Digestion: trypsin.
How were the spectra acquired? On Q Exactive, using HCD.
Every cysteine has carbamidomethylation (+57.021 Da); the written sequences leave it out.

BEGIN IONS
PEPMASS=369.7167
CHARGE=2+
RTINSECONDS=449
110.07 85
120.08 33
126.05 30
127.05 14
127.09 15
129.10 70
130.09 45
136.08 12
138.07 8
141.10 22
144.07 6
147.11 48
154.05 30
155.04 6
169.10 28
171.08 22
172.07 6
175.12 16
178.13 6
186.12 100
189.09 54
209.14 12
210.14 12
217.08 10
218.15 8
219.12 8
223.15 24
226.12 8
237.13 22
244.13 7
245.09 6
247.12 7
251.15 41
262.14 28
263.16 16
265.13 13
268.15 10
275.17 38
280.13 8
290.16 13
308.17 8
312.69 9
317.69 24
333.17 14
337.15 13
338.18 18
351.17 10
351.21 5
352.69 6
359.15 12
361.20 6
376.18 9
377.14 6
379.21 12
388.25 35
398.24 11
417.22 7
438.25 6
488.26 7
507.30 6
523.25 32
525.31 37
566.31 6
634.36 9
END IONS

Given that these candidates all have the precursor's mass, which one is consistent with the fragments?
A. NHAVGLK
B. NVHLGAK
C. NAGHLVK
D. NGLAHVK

Answer: B

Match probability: 0.99
Annotation:
m/z 147.11: y(1)
m/z 218.15: y(2)
m/z 275.17: y(3)
m/z 388.25: y(4)
m/z 525.31: y(5)
m/z 263.16: y(5)++
m/z 312.69: y(6)++
m/z 351.17: b(3)
m/z 129.10: y(1)-H2O
m/z 130.09: y(1)-NH3
m/z 333.17: b(3)-H2O
m/z 186.12: a(2)
m/z 361.20: precursor-NH3++
m/z 308.17: internal HLG
m/z 379.21: internal HLGA
m/z 110.07: imm H